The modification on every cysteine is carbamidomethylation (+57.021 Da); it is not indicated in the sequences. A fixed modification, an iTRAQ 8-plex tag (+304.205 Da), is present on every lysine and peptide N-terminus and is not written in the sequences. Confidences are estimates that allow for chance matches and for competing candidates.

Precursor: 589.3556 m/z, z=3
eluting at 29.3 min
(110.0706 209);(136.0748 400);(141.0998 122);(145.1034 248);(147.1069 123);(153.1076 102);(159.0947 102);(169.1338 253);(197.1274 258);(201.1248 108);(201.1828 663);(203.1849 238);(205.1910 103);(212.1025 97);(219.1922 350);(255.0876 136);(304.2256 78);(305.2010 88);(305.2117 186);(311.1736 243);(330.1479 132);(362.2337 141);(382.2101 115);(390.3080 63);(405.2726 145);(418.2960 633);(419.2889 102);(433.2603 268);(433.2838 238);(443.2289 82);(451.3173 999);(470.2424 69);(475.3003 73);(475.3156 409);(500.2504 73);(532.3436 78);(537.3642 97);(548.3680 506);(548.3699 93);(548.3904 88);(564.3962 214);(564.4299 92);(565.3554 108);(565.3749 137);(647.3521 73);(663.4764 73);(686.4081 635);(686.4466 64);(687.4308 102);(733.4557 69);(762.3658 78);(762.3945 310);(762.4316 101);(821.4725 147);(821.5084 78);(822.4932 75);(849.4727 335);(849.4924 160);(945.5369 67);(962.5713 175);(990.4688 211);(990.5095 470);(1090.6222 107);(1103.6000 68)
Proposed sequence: GAVDDIDLVIK (low); or GAVDDLDLVIK (low)
Leucine and isoleucine cannot be told apart here.
What each peak is for the first candidate: 451.3173 -> y1 | 564.3962 -> y2 | 663.4764 -> y3 | 362.2337 -> b1 | 532.3436 -> b3 | 762.3945 -> b5 | 990.5095 -> b7 | 1103.6000 -> b8 | 405.2726 -> a2 | 305.2117 -> whole tag

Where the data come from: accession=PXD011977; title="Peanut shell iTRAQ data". The sample comes from Arachis hypogaea. The sample: run type: fraction series; material: shell; extract: high-pH reversed-phase peptide fraction; itraq channels: mixed treatment conditions. Enzymatic digestion was performed using trypsin. The experiment used TripleTOF 5600 as its mass spectrometer.